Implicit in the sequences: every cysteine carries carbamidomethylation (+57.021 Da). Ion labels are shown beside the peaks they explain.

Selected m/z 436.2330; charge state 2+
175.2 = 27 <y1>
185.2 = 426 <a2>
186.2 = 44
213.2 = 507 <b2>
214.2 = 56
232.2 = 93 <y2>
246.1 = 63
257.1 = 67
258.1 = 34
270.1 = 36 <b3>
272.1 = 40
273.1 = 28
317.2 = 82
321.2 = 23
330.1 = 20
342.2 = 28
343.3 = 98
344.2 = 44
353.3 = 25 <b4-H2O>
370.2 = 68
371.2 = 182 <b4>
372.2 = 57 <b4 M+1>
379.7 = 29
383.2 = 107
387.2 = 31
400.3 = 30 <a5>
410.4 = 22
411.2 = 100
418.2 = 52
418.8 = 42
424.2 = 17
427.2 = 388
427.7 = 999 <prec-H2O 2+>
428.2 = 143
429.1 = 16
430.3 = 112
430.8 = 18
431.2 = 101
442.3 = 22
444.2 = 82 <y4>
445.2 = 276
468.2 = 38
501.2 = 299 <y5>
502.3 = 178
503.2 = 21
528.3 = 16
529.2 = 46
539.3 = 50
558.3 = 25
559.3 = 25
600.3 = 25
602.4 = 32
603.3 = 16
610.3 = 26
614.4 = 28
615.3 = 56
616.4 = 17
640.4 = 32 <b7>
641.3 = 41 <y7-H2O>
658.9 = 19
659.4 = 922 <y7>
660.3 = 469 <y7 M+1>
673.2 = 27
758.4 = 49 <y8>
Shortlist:
1) IVGTGPDGR	99%
PTMs: none
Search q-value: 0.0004
Protein's organism: Prymnesium parvum
Measured neutral mass: 870.451 Da
Order not shown by the fragments: P6-D7

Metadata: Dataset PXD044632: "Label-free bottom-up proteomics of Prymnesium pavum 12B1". Source organism: Prymnesium parvum. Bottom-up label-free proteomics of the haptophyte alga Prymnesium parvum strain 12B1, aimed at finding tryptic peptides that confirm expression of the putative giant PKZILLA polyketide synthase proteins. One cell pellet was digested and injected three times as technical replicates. Recorded for this sample: strain: 12B1; material: lyophilized cell pellet; extract: tryptic peptides (urea/SDS lysate). Peptides were generated by digestion with trypsin. Instrument: Orbitrap Fusion; fragmentation: CID. MS2 resolution: low (0.5 m/z tolerance).